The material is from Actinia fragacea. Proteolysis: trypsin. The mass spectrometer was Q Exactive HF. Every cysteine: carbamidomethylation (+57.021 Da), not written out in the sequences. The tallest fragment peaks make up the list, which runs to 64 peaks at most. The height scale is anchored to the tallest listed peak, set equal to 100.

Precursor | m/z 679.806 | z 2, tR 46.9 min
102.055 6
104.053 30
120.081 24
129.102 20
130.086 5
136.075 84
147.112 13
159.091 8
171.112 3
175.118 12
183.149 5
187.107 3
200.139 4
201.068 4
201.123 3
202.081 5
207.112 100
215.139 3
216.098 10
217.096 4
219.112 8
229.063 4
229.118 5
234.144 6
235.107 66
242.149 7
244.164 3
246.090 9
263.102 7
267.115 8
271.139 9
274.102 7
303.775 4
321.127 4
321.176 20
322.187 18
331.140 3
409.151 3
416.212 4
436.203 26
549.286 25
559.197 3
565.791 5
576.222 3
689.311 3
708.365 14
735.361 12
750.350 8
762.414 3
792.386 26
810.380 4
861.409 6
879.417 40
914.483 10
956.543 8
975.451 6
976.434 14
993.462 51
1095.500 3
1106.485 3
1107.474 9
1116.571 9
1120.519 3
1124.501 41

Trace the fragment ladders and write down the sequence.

Charge 2+ and m/z 679.806 put the neutral mass of the precursor at 1357.597 Da.

Here is the y series, read from the C-terminus and starting from water plus a proton (19.018):
y1 147.112: +128.094 = K
y2 234.144: +87.032 = S
y3 321.176: +87.032 = S
y4 436.203: +115.027 = D
y5 549.286: +113.083 = L/I
y6 735.361: +186.075 = W
y7 792.386: +57.025 = G
y8 879.417: +87.031 = S
y9 993.462: +114.045 = N
y10 1124.501: +131.039 = M
Step from the last y ion to MH+: 234.10 = tentatively A + Y, or F + S, or H + P, order unknown

The steps fix {234.10}MNSGWLDSSK, where a mass stands for residues that they leave open. Mass does not tell L from I, so L stands for either.

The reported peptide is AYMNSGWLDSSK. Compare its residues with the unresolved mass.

234.10: AY, 234.100 by calculation
Peptide mass: 1357.597 Da (calculated).

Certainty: 0.99
Peak labels: {"104.053": "Imm-M", "129.102": "y(1)-H2O", "130.086": "y(1)-NH3", "136.075": "Imm-Y", "147.112": "y(1)", "159.091": "Imm-W", "201.123": "internal LD-CO", "202.081": "internal NS", "207.112": "a(2)", "217.096": "b(2)-H2O", "229.118": "internal LD", "234.144": "y(2)", "235.107": "b(2)", "246.090": "internal MN", "321.176": "y(3)", "331.140": "internal SGW", "409.151": "internal YMN", "436.203": "y(4)", "549.286": "y(5)", "735.361": "y(6)", "792.386": "y(7)", "861.409": "y(8)-H2O", "879.417": "y(8)", "975.451": "y(9)-H2O", "976.434": "y(9)-NH3", "993.462": "y(9)", "1106.485": "y(10)-H2O", "1124.501": "y(10)"}